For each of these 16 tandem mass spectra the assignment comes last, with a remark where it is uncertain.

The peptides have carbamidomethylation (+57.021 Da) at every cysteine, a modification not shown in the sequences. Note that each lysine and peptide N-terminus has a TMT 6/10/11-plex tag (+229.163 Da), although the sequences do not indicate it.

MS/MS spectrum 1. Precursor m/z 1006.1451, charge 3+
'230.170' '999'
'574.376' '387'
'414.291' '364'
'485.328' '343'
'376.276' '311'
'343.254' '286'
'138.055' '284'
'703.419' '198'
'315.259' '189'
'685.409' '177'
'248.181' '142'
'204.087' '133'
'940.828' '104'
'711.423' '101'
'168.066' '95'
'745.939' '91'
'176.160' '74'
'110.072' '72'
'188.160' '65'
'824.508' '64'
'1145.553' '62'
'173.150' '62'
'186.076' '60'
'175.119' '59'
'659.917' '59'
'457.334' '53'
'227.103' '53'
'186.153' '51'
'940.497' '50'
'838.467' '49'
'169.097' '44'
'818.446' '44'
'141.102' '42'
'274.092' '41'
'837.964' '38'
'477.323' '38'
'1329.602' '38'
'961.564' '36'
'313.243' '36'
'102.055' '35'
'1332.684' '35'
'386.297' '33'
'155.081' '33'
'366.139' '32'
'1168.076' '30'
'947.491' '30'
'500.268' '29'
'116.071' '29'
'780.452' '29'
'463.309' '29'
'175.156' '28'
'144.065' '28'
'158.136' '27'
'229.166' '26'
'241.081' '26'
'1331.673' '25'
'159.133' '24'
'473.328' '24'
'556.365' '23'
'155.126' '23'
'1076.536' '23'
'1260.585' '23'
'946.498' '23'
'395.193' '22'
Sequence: none found

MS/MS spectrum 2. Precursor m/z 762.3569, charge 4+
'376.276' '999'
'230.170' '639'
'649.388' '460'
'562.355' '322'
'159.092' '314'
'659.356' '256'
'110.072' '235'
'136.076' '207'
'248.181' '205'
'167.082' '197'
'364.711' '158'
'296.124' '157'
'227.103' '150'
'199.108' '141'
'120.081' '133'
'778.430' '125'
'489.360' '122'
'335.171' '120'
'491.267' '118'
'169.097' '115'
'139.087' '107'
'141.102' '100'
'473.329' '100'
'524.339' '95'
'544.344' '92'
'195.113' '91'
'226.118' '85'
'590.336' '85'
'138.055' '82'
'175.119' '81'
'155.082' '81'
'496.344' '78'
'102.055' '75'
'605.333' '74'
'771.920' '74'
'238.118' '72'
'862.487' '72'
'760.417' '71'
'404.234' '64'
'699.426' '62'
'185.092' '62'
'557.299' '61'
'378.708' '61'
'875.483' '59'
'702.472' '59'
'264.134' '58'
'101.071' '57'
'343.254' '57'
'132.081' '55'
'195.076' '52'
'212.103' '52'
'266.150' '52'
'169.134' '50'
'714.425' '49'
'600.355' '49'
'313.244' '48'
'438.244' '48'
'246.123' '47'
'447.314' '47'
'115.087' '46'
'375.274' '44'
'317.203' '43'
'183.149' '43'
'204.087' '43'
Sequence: not identified

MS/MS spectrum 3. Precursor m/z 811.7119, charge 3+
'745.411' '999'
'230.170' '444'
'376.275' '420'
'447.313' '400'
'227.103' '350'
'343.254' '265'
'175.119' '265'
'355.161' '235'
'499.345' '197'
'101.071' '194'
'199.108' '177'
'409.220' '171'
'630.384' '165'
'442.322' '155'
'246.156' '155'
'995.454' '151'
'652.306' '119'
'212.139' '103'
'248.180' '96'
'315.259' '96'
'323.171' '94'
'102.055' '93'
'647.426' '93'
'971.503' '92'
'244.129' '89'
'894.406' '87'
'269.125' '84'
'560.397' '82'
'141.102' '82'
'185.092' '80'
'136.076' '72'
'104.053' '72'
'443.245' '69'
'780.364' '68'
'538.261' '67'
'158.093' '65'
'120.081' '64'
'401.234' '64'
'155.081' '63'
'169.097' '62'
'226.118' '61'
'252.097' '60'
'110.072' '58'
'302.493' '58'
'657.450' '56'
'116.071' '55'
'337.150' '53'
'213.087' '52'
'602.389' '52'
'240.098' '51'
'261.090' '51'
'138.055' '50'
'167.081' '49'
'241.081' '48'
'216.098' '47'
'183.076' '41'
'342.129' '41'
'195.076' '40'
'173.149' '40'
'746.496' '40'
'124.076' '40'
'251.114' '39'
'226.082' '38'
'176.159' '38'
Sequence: no confident match

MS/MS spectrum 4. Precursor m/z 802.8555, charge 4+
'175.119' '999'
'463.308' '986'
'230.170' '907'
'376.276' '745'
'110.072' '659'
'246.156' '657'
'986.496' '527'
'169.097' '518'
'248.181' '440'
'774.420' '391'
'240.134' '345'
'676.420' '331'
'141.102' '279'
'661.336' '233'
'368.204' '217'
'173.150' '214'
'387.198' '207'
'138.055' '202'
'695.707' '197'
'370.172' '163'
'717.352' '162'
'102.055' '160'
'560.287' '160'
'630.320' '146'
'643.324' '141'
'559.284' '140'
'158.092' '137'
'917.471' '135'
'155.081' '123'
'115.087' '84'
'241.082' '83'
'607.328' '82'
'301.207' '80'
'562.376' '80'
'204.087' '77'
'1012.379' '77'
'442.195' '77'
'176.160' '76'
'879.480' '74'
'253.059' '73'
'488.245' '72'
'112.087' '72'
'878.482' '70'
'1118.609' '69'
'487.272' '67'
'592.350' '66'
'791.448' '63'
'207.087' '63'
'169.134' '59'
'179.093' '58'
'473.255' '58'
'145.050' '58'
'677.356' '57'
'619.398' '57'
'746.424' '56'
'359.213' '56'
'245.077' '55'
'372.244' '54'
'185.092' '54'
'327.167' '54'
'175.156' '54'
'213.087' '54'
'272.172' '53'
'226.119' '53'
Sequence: no confident match

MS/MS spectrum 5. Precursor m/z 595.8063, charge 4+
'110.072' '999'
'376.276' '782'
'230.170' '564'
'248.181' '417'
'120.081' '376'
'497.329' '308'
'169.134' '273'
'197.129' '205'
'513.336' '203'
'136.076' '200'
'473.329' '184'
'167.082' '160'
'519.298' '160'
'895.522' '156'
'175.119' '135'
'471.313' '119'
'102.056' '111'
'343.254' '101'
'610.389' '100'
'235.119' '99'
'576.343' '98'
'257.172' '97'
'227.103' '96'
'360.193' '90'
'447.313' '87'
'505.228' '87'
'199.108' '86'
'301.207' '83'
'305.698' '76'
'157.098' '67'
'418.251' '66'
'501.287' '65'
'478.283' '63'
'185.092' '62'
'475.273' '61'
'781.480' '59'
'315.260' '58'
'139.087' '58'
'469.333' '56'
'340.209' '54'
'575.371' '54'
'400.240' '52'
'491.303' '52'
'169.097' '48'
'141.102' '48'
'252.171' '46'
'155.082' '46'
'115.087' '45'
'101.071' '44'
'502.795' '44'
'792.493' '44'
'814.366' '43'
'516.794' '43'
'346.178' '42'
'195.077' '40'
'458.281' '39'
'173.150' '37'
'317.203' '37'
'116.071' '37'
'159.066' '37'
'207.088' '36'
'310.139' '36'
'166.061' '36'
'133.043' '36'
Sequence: no reliable match

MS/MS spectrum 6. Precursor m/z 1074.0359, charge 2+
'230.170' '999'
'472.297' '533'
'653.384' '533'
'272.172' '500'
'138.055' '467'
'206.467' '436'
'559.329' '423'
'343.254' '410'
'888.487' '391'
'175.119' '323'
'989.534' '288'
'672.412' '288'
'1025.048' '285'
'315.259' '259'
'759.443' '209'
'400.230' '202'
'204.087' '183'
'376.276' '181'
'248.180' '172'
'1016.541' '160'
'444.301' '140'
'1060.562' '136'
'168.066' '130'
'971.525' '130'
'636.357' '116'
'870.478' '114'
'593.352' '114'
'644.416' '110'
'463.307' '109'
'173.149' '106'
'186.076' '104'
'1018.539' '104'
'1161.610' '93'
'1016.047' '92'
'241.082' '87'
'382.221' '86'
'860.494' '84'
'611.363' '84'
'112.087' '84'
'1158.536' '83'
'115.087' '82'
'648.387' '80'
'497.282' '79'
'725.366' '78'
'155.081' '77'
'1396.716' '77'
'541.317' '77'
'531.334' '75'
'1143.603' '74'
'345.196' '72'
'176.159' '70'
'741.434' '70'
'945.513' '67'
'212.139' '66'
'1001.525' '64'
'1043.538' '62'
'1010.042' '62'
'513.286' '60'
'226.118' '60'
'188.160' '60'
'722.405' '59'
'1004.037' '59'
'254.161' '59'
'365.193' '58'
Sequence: LESLSETPGPSS[+79.9663]PRQPR - very likely, 95%
Precursor mass error: -2.3 ppm | Intensity explained: 68%
Ion assignments: 112.087 is imm R-NH3, 155.081 is internal PG, 175.119 is y1, 226.118 is internal QP, 230.170 is tag ion, 254.161 is y2-H2O, 272.172 is y2, 315.259 is a1, 343.254 is b1, 382.221 is y3-H2O, 400.230 is y3, 444.301 is a2, 472.297 is b2, 531.334 is a3, 541.317 is b3-H2O, 559.329 is b3, 636.357 is y5-NH3, 644.416 is a4, 653.384 is y5, 672.412 is b4, 722.405 is y6-H3PO4, 741.434 is b5-H2O, 759.443 is b5, 860.494 is a6, 870.478 is b6-H2O, 888.487 is b6, 971.525 is b7-H2O, 989.534 is b7, 1025.048 is p-H3PO4(2+), 1060.562 is y10-H3PO4, 1143.603 is b9, 1158.536 is y10, 1161.610 is y11-H3PO4, 1396.716 is b12-H3PO4

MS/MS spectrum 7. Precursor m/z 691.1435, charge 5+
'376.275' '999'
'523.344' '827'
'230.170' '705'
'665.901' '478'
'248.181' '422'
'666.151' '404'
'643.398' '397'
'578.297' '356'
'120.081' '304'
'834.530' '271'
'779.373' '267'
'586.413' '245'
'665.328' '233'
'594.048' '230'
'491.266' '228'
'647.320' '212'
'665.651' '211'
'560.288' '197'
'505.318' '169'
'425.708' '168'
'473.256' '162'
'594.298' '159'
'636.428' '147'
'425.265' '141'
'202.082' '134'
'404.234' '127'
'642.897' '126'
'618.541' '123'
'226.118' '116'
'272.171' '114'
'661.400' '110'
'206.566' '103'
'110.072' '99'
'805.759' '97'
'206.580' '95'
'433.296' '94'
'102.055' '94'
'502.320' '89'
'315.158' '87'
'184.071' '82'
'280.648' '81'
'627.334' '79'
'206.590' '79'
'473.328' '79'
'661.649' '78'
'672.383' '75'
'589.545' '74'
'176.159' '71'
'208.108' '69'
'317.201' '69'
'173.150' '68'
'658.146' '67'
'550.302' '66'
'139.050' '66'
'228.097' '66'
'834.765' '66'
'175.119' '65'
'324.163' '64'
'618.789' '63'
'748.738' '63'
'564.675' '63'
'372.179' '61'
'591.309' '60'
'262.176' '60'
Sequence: no confident match

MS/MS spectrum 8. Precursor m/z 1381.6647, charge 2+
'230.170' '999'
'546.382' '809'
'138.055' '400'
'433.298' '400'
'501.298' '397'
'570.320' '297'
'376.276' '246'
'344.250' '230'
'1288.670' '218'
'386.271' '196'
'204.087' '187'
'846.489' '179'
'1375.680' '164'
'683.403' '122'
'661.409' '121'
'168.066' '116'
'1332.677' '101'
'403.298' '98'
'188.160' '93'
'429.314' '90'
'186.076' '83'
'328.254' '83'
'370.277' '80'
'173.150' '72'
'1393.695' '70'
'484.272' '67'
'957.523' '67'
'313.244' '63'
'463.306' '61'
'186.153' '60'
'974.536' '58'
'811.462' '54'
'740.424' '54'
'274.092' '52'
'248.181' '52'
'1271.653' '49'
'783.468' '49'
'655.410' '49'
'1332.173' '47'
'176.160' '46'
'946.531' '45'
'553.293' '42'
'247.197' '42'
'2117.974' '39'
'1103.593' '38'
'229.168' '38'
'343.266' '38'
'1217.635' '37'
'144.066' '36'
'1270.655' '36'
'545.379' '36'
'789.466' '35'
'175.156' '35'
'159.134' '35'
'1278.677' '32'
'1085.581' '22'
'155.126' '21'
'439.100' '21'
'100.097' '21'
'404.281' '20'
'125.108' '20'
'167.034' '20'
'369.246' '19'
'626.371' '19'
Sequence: not identified

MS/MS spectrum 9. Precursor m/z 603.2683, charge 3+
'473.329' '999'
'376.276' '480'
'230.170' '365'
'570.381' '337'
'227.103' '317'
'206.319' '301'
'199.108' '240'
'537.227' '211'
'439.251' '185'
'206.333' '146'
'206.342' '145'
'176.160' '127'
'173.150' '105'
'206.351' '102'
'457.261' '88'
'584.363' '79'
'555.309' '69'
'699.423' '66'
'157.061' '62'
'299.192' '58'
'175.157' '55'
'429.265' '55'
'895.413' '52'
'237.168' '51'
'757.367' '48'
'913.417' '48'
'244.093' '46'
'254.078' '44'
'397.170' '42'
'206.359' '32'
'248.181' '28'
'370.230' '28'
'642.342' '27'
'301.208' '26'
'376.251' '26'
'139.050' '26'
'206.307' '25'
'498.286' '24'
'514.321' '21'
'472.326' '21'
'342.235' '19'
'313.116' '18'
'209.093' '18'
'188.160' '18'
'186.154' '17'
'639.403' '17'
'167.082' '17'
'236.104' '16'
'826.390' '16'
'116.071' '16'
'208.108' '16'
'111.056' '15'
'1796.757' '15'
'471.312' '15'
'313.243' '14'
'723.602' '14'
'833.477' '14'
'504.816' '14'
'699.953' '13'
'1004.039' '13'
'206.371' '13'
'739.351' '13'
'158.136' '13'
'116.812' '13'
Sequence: AQS[+79.9663]GSDSS[+79.9663]PEPK - toss-up, 55%; or AQSGS[+79.9663]DSS[+79.9663]PEPK - long shot, 15%; or AQS[+79.9663]GSDS[+79.9663]SPEPK - long shot, 15%; or AQSGSDS[+79.9663]S[+79.9663]PEPK - long shot, 5%
Ion assignments, assuming the first: 230.170 is tag ion, 237.168 is y2(2+), 301.208 is b1, 376.276 is y1, 429.265 is b2, 473.329 is y2, 498.286 is b3-H3PO4, 555.309 is b4-H3PO4, 584.363 is y3-H2O, 642.342 is b5-H3PO4, 699.423 is y4, 757.367 is b6-H3PO4

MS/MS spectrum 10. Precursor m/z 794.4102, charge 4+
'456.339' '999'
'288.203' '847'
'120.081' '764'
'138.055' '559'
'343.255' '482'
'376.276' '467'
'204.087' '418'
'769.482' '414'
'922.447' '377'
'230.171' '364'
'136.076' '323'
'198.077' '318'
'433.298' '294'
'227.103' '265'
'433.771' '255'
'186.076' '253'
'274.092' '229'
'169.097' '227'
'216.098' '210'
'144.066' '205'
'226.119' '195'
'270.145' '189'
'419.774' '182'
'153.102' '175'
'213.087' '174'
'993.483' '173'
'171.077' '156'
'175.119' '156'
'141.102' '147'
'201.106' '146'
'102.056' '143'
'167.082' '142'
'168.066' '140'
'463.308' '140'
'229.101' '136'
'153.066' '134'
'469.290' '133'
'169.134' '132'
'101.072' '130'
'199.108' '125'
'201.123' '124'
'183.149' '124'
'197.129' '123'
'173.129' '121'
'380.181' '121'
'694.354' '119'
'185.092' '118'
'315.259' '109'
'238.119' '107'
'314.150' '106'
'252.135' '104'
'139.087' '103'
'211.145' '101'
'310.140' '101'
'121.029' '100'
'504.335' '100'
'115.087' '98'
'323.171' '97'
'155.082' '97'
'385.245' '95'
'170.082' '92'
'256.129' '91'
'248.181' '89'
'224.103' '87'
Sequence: unassigned

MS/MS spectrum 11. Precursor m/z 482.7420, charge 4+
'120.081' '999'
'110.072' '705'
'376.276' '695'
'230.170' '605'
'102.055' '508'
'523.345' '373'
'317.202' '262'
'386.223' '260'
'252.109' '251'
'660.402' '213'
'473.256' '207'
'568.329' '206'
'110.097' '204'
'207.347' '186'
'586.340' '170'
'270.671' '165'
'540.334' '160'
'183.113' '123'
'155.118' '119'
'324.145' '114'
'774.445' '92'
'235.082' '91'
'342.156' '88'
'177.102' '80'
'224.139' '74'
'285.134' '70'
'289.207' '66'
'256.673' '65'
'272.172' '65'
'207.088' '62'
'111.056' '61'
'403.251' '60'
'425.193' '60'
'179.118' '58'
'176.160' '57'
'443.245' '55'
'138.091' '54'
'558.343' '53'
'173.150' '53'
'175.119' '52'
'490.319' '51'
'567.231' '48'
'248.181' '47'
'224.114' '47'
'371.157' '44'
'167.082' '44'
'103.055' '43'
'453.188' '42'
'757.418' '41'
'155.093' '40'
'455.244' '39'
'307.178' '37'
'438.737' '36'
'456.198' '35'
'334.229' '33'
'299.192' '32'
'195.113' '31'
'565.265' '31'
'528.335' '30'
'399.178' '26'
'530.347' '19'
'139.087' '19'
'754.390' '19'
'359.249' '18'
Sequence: SS[+79.9663]SLEGFHNHFK - toss-up, 50%; or SSS[+79.9663]LEGFHNHFK - long shot, 35%; or S[+79.9663]SSLEGFHNHFK - long shot, 10%
Ion assignments, assuming the first: 102.055 is imm E, 110.072 is imm H, 120.081 is imm F, 224.114 is internal HN-CO, 230.170 is tag ion, 252.109 is internal HN, 285.134 is internal FH, 289.207 is a1, 317.202 is b1, 342.156 is internal GFH, 359.249 is y1-NH3, 376.276 is y1, 386.223 is b2-H3PO4, 399.178 is internal FHN, 456.198 is internal GFHN, 473.256 is b3-H3PO4, 523.345 is y2, 586.340 is b4-H3PO4, 660.402 is y3, 757.418 is y4-NH3, 774.445 is y4

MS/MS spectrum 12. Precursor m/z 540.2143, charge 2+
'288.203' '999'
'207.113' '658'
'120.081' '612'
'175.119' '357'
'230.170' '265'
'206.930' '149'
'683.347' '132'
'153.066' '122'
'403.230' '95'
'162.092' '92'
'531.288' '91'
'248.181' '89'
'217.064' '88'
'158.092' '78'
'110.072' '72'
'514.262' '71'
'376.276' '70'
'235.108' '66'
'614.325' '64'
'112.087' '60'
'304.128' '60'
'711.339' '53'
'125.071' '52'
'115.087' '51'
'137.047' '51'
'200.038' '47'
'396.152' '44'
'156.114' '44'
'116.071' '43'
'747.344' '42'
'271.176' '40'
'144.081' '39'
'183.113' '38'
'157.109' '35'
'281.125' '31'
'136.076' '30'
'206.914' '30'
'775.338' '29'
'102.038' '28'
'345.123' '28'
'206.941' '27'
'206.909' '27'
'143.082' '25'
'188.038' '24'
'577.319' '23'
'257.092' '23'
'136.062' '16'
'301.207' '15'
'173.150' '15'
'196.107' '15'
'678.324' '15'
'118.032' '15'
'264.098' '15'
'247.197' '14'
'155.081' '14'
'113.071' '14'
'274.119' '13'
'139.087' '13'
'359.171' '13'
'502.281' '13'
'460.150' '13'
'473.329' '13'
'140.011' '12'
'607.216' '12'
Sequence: no peptide assigned

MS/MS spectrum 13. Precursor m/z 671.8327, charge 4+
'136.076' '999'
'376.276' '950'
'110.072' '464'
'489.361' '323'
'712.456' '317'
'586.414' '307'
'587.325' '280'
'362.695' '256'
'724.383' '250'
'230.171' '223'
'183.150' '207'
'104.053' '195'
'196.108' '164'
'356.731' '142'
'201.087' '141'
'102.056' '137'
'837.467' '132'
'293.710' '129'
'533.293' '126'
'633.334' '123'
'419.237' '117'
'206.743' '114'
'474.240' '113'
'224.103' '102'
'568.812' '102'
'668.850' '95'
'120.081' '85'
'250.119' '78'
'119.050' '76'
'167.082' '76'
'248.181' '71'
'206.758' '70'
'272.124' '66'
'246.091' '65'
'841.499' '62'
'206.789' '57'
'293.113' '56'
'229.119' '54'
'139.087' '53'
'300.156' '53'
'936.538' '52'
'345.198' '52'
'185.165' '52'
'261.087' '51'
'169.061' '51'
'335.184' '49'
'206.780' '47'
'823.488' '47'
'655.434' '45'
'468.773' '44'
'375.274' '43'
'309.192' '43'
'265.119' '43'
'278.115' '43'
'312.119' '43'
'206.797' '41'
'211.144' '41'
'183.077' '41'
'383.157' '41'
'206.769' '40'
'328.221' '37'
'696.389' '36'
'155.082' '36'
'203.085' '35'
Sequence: no peptide assigned

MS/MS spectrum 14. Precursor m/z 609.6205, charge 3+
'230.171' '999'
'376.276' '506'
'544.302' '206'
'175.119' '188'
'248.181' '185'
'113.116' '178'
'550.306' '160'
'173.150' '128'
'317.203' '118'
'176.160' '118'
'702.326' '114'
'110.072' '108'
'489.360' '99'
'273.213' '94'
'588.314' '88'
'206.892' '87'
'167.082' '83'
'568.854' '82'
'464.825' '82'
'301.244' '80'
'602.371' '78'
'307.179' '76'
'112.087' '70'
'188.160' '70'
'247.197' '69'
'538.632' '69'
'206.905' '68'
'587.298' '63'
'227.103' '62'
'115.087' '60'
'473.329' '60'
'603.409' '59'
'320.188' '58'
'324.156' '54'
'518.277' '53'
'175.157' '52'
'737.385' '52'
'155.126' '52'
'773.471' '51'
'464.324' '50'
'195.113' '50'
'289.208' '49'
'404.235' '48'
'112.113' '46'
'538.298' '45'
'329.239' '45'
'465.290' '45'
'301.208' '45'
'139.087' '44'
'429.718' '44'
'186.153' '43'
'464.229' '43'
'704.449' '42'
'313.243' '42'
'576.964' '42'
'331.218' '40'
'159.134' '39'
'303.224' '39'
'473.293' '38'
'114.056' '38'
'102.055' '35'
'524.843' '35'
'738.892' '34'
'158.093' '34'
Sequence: SSNS[+79.9663]DRS[+79.9663]TNLK - very likely, 85%; or SSNS[+79.9663]DRST[+79.9663]NLK - long shot, 10%
Precursor mass error: +1.0 ppm | Intensity explained: 40%
Ion assignments, assuming the first: 112.087 is imm R-NH3, 230.171 is tag ion, 289.208 is a1, 317.203 is b1, 376.276 is y1, 404.235 is b2, 429.718 is b6-H3PO4(2+), 465.290 is y6-H3PO4(2+), 489.360 is y2, 518.277 is b3, 576.964 is p-H3PO4(3+), 587.298 is b4-H3PO4, 603.409 is y3, 702.326 is b5-H3PO4, 704.449 is y4, 773.471 is y5-H3PO4

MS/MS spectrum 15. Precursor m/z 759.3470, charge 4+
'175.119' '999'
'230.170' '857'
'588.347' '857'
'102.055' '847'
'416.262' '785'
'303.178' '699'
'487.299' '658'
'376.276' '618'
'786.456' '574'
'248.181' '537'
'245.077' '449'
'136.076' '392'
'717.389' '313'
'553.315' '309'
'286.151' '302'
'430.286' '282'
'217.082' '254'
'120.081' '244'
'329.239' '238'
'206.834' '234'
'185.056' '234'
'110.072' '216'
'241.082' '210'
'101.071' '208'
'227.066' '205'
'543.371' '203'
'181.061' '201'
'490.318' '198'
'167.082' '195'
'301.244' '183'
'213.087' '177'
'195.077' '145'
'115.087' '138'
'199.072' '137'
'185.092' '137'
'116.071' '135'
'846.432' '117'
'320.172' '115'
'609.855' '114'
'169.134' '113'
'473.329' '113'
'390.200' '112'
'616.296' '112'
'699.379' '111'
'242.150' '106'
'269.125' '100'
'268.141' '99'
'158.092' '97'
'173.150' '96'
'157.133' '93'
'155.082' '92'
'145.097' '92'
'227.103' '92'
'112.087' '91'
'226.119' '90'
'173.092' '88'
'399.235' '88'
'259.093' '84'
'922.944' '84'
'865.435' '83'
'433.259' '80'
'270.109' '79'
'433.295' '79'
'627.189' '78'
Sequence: VTLQDYRLPDS[+79.9663]DDDEDEETAIQR isolated at M+2 - near certain, 99%
Intensity explained: 72%
Ion assignments: 101.071 is imm Q, 102.055 is imm E, 112.087 is imm R-NH3, 136.076 is imm Y, 145.097 is internal TA-CO, 155.082 is internal TA-H2O, 158.092 is y1-NH3, 173.092 is internal TA, 175.119 is y1, 185.092 is internal PD-CO, 213.087 is internal PD, 217.082 is internal DE-CO, 227.066 is internal DE-H2O, 230.170 is tag ion, 241.082 is internal EE-H2O, 242.150 is internal LQ, 245.077 is internal DE, 259.093 is internal EE, 286.151 is y2-NH3, 301.244 is a1, 303.178 is y2, 320.172 is internal YR, 329.239 is b1, 399.235 is y3-NH3, 416.262 is y3, 430.286 is b2, 433.259 is internal YRL, 487.299 is y4, 543.371 is b3, 553.315 is b7(2+), 588.347 is y5, 609.855 is b8(2+), 699.379 is y6-H2O, 717.389 is y6, 786.456 is b5, 846.432 is y7, 865.435 is b13-H3PO4(2+), 922.944 is b14-H3PO4(2+)

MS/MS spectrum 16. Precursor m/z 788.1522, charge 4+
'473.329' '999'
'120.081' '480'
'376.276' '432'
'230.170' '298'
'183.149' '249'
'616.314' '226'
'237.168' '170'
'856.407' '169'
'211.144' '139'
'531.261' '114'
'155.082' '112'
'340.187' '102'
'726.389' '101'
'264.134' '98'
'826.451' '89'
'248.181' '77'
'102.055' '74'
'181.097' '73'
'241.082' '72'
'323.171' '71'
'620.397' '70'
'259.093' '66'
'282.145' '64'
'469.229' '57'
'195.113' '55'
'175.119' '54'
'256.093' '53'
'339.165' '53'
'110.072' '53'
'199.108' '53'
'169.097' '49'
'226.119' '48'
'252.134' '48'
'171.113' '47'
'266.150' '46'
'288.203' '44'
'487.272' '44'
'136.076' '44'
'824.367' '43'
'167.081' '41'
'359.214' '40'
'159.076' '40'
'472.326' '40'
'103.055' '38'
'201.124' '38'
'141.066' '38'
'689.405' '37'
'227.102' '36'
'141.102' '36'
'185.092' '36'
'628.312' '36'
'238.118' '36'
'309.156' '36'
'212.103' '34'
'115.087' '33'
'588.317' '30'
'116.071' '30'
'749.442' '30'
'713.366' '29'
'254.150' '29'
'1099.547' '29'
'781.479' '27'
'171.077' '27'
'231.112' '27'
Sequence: none found

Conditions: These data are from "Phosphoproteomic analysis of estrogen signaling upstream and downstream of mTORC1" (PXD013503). The sample material stems from Homo sapiens. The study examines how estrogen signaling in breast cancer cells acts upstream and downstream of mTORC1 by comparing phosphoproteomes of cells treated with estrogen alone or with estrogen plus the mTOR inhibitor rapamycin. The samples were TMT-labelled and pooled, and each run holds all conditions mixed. Instrument | Q Exactive.